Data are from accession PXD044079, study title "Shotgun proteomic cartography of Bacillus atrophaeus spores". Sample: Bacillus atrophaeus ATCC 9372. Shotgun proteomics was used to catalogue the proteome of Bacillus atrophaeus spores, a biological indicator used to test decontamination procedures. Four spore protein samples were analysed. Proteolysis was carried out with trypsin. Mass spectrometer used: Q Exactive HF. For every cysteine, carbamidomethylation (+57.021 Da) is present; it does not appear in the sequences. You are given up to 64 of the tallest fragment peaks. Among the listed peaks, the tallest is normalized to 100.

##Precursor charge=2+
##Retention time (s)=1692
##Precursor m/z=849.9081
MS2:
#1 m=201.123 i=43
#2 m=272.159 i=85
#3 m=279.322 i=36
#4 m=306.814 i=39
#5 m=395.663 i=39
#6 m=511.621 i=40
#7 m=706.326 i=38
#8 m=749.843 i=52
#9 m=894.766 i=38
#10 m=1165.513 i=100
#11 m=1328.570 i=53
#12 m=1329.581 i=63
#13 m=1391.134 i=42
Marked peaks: y6 (706.326), y10 (1165.513), y11 (1328.570), y13^2+ (749.843), b2 (201.123), b3 (272.159), y11 M+1 (1329.581)
Suggested sequence: TVAVYSKEDSGSYHR
Assignment confidence: 90%
Other candidates: nothing close
Mods: none | Elemental formula: C73H111N21O26 | Calculated mass: 1697.8009 Da | Precursor mass error: +0.4 ppm | Matched intensity: 65% | Cleavages seen: 5 of 14 | Protein: Pyruvate carboxylase (BATR1942_05205, A0ABM5LVT0) | Organism: Bacillus atrophaeus | Observed mass: 1697.802 Da | Residues whose order the peaks leave open: T1-V2, S6-D9, S10-R15